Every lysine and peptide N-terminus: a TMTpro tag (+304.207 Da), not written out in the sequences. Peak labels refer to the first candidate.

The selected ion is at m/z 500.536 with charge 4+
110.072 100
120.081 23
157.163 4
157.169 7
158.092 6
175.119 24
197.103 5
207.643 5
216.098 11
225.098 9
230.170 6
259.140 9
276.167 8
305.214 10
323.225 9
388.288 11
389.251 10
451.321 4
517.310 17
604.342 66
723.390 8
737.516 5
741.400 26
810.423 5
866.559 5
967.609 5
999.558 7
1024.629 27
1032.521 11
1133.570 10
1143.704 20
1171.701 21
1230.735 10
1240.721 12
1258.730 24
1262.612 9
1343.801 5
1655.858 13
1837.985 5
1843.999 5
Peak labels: y1+ at 175.119; y2+ at 276.167; y3+ at 389.251; y4+ at 517.310; y5+ at 604.342; y6+ at 741.400; y9+ at 1032.521; y10+ at 1133.570; y11+ at 1262.612; b1+ at 737.516; b2+ at 866.559; b3+ at 967.609; b4+ at 1024.629; b5+ at 1171.701; b6+ at 1258.730; y1-NH3+ at 158.092; y2-NH3+ at 259.140; y6-H2O+ at 723.390; y7-H2O+ at 810.423; b6-H2O+ at 1240.721; a5+ at 1143.704; a6+ at 1230.735; internal SH-CO at 197.103; internal SQ at 216.098; internal SH at 225.098; immonium H at 110.072; immonium F at 120.081; tag ion at 305.214
Candidates, best first: {"KETGFSHSQITR": "99%"}
Modified residues: only the fixed ones
Monoisotopic mass: 1998.1144 Da
Intensity explained: 86%
Backbone bonds with an ion: 11 of 11
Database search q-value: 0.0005
From protein: Calcineurin B homologous protein 1 (CHP1, Q99653)
Location: 19-30
Protein's organism: Homo sapiens

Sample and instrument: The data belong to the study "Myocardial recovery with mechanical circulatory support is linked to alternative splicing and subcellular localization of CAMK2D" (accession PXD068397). Origin (species): Homo sapiens. Digestion enzyme: trypsin. For these measurements the instrument was Q Exactive HF-X. Note that fragments of known charge are reported as if singly charged.